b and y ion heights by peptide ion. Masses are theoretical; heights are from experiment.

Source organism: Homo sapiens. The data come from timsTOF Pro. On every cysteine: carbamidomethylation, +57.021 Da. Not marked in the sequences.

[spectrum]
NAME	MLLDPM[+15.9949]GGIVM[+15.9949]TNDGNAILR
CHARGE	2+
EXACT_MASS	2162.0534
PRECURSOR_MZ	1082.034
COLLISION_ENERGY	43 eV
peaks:
1043.53, 100 (b10)
473.24, 92 (b4)
472.32, 76 (y4)
358.22, 66 (b3)
717.33, 62 (b6)
944.46, 55 (b9)
288.20, 52 (y2)
643.39, 49 (y6)
1389.72, 47 (y13)
245.13, 47 (b2)
973.51, 39 (y9)
401.29, 36 (y3)
872.46, 35 (y8)
1219.61, 34 (y11)
758.42, 27 (y7)
774.35, 27 (b7)
1120.54, 25 (y10)
831.37, 20 (b8)
1690.83, 16 (y16)

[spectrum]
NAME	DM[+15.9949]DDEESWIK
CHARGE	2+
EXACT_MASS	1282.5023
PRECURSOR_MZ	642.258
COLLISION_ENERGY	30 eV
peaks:
906.42, 100 (y7)
378.10, 99 (b3)
493.12, 97 (b4)
1021.45, 90 (y8)
260.20, 76 (y2)
263.07, 68 (b2)
791.39, 64 (y6)
662.35, 59 (y5)
622.17, 45 (b5)
446.28, 45 (y3)
838.24, 41 (b7)
751.21, 37 (b6)
533.31, 35 (y4)
1137.40, 29 (b9)
1024.32, 13 (b8)

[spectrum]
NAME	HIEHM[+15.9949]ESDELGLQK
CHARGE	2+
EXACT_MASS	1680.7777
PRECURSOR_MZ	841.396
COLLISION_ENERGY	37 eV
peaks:
380.19, 100 (b3)
1124.43, 68 (b9)
793.33, 61 (b6)
1407.62, 41 (b12)
664.29, 29 (b5)

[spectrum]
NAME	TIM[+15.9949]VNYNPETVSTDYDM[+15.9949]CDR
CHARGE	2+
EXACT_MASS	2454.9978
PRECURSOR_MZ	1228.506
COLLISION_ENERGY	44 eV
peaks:
1178.41, 100 (y9)
875.30, 75 (y6)
362.17, 73 (b3)
1179.54, 63 (b10)
738.35, 57 (b6)
852.39, 49 (b7)
1278.60, 42 (b11)
1091.38, 22 (y8)

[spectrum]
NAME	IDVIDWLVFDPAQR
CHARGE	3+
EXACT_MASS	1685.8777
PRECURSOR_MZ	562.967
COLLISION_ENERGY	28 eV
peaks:
733.36, 100 (y6)
855.46, 59 (b7)
441.27, 59 (b4)
471.27, 52 (y4)
556.30, 50 (b5)
832.43, 33 (y7)
586.29, 28 (y5)
742.38, 27 (b6)
374.21, 27 (y3)